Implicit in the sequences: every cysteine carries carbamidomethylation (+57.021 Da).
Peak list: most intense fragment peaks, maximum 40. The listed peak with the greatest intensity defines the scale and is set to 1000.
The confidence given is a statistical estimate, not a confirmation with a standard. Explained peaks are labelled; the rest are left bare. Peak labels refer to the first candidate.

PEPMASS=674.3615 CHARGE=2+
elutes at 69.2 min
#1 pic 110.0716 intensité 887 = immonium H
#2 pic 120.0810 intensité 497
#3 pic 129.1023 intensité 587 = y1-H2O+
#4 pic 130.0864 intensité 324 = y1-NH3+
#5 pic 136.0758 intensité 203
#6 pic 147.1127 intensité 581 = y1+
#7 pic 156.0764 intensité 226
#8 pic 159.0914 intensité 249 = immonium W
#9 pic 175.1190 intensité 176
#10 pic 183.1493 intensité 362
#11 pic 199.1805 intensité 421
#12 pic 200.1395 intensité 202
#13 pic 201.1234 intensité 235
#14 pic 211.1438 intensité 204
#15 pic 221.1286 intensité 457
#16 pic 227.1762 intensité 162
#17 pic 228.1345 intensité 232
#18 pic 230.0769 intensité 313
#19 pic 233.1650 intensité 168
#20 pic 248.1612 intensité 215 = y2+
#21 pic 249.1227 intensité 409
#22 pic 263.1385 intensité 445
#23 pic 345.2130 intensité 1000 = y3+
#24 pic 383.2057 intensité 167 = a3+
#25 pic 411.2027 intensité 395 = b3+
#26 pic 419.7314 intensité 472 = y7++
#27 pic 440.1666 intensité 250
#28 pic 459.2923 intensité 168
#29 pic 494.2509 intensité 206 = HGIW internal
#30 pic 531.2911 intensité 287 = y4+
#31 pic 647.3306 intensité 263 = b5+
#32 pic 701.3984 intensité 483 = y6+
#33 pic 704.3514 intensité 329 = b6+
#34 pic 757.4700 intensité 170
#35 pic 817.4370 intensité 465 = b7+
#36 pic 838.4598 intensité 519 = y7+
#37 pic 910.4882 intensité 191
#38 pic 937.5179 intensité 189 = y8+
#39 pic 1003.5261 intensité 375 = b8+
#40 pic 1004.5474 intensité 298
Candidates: {"(-17.03)-QWIVHGIWPTK": "99%"}
Modified residues: cyclisation to pyroglutamate on the N-terminus
Elemental formula: C67H94N16O14
Precursor mass error: -3.8 ppm
Cleavages seen: 8 of 10

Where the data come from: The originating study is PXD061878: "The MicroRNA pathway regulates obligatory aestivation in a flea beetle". Sample origin: Psylliodes chrysocephalus. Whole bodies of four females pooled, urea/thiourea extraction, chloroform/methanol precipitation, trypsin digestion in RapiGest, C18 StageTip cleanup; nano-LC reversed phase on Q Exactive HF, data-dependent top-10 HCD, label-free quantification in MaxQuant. Conditions of this sample: material: whole body, adult females (pool of 4). Peptides were produced with trypsin as the protease. Ions fragmented via HCD.